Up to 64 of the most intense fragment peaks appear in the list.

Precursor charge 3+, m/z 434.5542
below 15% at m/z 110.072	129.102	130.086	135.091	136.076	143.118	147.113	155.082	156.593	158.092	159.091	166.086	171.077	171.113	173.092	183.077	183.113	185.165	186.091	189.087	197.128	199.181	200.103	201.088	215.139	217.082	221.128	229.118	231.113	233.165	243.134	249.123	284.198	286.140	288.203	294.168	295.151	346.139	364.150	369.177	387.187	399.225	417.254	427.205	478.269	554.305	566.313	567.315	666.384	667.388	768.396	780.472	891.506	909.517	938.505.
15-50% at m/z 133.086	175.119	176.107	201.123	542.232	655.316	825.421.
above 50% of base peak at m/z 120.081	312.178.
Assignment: FTDIGLLDDHR
Match confidence: 0.99
Other contenders: none in contention
PTMs: none
Formula: C57H88N16O19
Monoisotopic mass: 1300.6412 Da
Mass error: -0.3 ppm
Explained intensity: 70%
Backbone bonds with an ion: 9 of 10
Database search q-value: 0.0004
Measured neutral mass: 1300.641 Da
Annotation: 175.12 = y1+ +R, 312.18 = y2+ +H, 156.59 = y2++, 427.21 = y3+ +D, 542.23 = y4+ +D, 655.32 = y5+ +L, 768.40 = y6+ +L, 825.42 = y7+ +G, 938.51 = y8+ +I, 249.12 = b2+ +FT, 364.15 = b3+ +D, 158.09 = y1-NH3+, 294.17 = y2-H2O+, 295.15 = y2-NH3+, 231.11 = b2-H2O+, 346.14 = b3-H2O+, 221.13 = a2+, 143.12 = internal-IG-CO, 171.11 = internal-IG, 189.09 = internal-TD-CO, 201.12 = internal-DI-CO, 217.08 = internal-TD, 229.12 = internal-DI, 284.20 = internal-IGL, 286.14 = internal-DIG, 387.19 = internal-TDIG, 399.23 = internal-DIGL, 110.07 = H immonium, 120.08 = F immonium

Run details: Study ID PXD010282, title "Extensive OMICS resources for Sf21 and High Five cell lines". The study covers Spodoptera frugiperda and Trichoplusia ni. The sample: strain: Sf21; material: cells; extract: tryptic peptides, high pH reversed-phase prefractionated; method: MaxQuant Andromeda peak list, HCD FTMS. Protein cleavage by trypsin. Note that fragments of known charge are reported as if singly charged.